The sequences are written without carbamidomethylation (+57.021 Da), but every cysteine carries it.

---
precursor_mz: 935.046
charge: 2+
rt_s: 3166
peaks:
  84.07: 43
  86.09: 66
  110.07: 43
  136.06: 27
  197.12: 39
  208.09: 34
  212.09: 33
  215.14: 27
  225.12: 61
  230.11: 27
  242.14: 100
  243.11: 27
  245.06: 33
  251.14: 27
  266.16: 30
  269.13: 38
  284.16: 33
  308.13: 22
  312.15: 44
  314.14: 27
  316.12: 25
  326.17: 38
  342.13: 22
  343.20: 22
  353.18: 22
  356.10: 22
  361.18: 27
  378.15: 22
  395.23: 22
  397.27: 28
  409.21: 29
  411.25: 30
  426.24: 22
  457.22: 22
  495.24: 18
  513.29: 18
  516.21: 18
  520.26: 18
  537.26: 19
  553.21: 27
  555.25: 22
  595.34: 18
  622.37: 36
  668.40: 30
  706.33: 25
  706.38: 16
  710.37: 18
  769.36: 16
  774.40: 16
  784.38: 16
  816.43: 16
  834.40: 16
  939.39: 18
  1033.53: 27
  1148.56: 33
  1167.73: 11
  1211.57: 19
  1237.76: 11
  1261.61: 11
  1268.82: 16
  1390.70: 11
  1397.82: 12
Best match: LQMVETLQTITLTIHK - 0.90
Modified residues: none
Calculated mass: 1868.0441 Da
Bond coverage: 6 of 15
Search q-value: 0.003
Residues whose order the peaks leave open: L1-Q2, M3-V4, L7-T13, H15-K16
Peak identities: 284.16 is y2; 397.27 is y3; 1167.73 is y10; 1268.82 is y11; 1397.82 is y12; 242.14 is b2; 225.12 is b2-NH3

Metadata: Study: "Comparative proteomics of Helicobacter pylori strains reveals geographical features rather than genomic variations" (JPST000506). Experimental condition: organism: Helicobacter pylori. Digestion protease: trypsin.